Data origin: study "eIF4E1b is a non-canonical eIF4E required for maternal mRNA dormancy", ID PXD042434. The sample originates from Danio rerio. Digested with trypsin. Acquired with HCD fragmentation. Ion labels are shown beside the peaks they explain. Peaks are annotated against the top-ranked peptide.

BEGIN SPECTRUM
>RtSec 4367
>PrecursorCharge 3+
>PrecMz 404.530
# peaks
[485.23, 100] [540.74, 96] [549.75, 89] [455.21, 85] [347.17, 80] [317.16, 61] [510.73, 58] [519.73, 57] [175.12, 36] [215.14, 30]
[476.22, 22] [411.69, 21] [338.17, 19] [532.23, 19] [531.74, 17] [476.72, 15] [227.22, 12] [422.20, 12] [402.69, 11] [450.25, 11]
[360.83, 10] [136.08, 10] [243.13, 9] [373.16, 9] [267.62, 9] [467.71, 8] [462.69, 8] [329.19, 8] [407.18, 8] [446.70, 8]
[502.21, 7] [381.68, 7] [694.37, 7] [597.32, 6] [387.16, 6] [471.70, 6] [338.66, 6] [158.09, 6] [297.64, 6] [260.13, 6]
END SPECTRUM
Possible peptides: no confident match
Observed mass: 1210.568 Da